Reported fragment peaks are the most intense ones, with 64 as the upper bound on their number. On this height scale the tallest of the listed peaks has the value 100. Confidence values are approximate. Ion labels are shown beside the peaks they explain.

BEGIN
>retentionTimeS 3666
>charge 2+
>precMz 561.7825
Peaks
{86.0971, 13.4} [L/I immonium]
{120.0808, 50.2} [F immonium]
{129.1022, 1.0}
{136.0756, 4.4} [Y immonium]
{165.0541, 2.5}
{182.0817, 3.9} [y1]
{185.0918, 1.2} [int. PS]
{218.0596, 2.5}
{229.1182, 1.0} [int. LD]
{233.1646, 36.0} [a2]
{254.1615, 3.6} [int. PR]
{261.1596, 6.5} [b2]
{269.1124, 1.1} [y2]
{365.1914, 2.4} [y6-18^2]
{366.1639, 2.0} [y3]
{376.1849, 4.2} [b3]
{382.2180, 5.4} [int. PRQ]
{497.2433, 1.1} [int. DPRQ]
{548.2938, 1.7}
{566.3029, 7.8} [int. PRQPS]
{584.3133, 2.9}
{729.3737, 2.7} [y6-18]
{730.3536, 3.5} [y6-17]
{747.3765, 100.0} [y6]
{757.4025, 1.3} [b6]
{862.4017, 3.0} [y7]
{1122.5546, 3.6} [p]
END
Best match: FLDPRQPSY (confident, 99%)
Modifications: none
Chemical formula: C52H75N13O15
Theoretical neutral mass: 1121.5506 Da
Mass error: -0.1 ppm
Matched intensity: 96%
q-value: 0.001
From protein: DDB1- and CUL4-associated factor 12 (DCAF12, Q5T6F0)
Taxon: Homo sapiens
Neutral mass: 1121.550 Da

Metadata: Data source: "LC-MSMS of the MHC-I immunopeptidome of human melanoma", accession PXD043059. Source organism: Homo sapiens. The sample: extract: MHC class I immunoprecipitated peptides. No protease was used to prepare these peptides. Data were collected on orbitrap.